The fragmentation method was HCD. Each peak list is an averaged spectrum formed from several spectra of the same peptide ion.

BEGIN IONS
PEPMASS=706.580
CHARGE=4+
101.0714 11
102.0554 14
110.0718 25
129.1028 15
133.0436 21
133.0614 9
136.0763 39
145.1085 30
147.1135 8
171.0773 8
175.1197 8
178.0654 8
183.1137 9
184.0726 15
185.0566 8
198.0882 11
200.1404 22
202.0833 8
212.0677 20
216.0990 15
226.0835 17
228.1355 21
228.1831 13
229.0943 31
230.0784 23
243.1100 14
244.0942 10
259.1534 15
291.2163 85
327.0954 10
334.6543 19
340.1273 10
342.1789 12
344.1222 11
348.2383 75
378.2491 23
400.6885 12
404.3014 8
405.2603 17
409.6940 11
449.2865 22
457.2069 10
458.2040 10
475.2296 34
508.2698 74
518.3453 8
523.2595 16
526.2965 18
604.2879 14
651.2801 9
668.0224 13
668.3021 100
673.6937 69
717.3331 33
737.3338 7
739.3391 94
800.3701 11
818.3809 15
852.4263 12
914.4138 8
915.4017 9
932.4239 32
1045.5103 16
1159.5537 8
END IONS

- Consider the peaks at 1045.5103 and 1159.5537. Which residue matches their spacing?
  A gap of 114.0434 fits asparagine (N), residue mass 114.0429.

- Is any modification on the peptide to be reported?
  Yes. On the peptide: an iTRAQ 4-plex tag on the N-terminus, carbamidomethylation on C19, carbamidomethylation on C20 and an iTRAQ 4-plex tag on K22.

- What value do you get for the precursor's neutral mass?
  M = (m/z − 1.00728) × 4 = 2822.291 Da.

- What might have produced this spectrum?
  * [+144.1021]-NSEQNTNLNQNNIDNNLAC[+57.0215]C[+57.0215]GK[+144.1021] [99%]

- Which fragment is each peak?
  291.2163 y1; 348.2383 y2; 508.2698 y3; 668.3021 y4; 334.6543 y4++; 739.3391 y5; 852.4263 y6; 259.1534 b1; 475.2296 b3; 717.3331 b5; 818.3809 b6; 932.4239 b7; 1045.5103 b8; 1159.5537 b9; 651.2801 y4-NH3; 458.2040 b3-NH3; 800.3701 b6-H2O; 914.4138 b7-H2O; 915.4017 b7-NH3; 198.0882 internal NT-H2O; 200.1404 internal NL-CO; 202.0833 internal DN-CO; 216.0990 internal NT; 228.1355 internal NL; 229.0943 internal NN; 230.0784 internal DN; 243.1100 internal QN; 342.1789 internal NLN; 344.1222 internal DNN; 457.2069 internal NNID; 101.0714 immonium Q; 102.0554 immonium E; 133.0436 immonium C(cam); 145.1085 tag ion

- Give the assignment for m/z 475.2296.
  m/z 475.2296 represents b3, namely the first 3 residues (NSE), charge 1+.

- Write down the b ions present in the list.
  b1, b3, b5, b6, b7, b8 and b9.

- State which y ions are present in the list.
  y1, y2, y3, y4, y5 and y6.